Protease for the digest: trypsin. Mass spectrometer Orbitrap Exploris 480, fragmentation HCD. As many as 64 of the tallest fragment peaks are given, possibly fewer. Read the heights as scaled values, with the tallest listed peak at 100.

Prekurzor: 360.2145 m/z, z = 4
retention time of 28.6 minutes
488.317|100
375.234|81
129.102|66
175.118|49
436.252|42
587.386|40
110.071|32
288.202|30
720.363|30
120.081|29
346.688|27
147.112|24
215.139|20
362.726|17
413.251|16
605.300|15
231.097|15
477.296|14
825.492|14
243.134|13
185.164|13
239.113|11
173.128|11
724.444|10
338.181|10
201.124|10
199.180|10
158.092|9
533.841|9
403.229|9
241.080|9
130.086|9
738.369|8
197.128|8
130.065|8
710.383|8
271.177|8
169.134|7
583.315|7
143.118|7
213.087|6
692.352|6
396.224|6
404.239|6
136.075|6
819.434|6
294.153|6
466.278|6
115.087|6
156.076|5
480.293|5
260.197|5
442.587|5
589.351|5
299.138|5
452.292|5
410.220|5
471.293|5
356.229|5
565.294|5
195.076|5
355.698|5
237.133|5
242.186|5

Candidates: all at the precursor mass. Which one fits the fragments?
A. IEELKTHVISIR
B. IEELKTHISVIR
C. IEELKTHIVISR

Option A. Number of matched b and y ions: 13 for A, 11 for B and 11 for C.

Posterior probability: 99%
Marked peaks: imm H (110.071), y1-NH3 (158.092), int. IS-CO (173.128), y1 (175.118), int. IS (201.124), a2 (215.139), int. HV (237.133), int. TH (239.113), int. LK (242.186), b2 (243.134), y2-NH3 (271.177), y2 (288.202), int. THV (338.181), y9 3+ (356.229), y6 2+ (362.726), y3 (375.234), y7 2+ (413.251), int. KTHV (466.278), y4-NH3 (471.293), y8 2+ (477.296), int. LKTH (480.293), y4 (488.317), y9 2+ (533.841), y5 (587.386), y10-H2O 2+ (589.351), y6 (724.444), y7 (825.492)